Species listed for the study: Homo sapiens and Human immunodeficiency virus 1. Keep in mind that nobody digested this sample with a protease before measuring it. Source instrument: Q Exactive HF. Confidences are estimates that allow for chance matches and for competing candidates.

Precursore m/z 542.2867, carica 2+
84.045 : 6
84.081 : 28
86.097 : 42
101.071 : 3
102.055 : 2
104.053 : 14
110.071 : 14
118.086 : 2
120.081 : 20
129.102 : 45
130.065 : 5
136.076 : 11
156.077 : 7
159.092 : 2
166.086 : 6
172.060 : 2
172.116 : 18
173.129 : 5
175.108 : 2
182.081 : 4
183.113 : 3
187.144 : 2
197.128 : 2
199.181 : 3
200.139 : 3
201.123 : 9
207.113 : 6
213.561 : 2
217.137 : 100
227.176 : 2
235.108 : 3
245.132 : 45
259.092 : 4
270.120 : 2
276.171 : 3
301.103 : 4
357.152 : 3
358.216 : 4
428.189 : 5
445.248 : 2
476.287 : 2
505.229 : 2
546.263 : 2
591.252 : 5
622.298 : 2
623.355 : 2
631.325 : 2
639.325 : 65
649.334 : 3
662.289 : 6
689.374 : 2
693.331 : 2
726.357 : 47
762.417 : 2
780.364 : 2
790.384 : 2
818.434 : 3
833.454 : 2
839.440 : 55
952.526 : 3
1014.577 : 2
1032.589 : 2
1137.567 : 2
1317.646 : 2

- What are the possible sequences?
  MIISPGRYF
How sure: 99%

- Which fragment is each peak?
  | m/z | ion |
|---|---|
| 166.086 | y1 |
| 639.325 | y5 |
| 726.357 | y6 |
| 839.440 | y7 |
| 952.526 | y8 |
| 245.132 | b2 |
| 358.216 | b3 |
| 445.248 | b4 |
| 622.298 | y5-NH3 |
| 217.137 | a2 |
| 173.129 | IS-CO internal |
| 183.113 | IS-H2O internal |
| 199.181 | II-CO internal |
| 201.123 | IS internal |
| 227.176 | II internal |
| 86.097 | L/I immonium |
| 104.053 | M immonium |
| 120.081 | F immonium |
| 136.076 | Y immonium |

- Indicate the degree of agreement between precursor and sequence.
  Calc. m/z 542.2864, error +0.5 ppm.

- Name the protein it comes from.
  Protein mono-ADP-ribosyltransferase PARP14 (PARP14, Q460N5, Homo sapiens), residues 471 to 479.